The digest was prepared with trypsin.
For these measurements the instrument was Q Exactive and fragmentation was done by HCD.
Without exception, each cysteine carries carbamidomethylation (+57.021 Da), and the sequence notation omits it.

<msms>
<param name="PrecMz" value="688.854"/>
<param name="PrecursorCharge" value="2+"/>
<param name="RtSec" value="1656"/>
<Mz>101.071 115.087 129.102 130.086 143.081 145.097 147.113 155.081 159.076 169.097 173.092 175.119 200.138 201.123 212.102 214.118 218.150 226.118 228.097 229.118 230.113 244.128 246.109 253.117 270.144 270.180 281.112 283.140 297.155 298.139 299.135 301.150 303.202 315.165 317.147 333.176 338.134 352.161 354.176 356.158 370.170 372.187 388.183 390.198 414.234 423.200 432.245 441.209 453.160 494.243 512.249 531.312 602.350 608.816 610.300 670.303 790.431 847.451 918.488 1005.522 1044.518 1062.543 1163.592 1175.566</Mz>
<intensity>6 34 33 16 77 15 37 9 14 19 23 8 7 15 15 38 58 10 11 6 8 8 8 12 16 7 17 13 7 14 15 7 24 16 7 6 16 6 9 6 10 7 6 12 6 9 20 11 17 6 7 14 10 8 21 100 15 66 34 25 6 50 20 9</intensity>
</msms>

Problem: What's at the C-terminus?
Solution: Residue: lysine (K).

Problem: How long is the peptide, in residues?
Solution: 16 residues in total.

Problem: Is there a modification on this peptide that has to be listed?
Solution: None.

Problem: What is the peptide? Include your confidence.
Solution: AAATGSAGTSAVEGVK (0.99)

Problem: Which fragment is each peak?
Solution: 115.087 is a2, 129.102 is y1-18, 130.086 is y1-17, 143.081 is b2, 145.097 is AT-28 internal, 147.113 is y1, 155.081 is AT-18 internal, 159.076 is TG internal, 173.092 is AT internal, 201.123 is VE-28 internal, 212.102 is ATG-18 internal, 214.118 is b3, 226.118 is AAT-18 internal, 228.097 is TGS-18 internal, 229.118 is VE internal, 230.113 is ATG internal, 244.128 is AAT internal, 246.109 is TGS internal, 297.155 is b4-18, 301.150 is AATG internal, 303.202 is y3, 315.165 is b4, 317.147 is ATGS internal, 354.176 is b5-18, 372.187 is b5, 414.234 is y4-18, 432.245 is y4, 441.209 is b6-18, 512.249 is b7-18, 531.312 is y5, 602.350 is y6, 608.816 is y14-18^2, 790.431 is y8, 847.451 is y9, 918.488 is y10, 1005.522 is y11, 1062.543 is y12, 1163.592 is y13

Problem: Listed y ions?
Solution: y1, y3, y4, y5, y6, y8, y9, y10, y11, y12 and y13.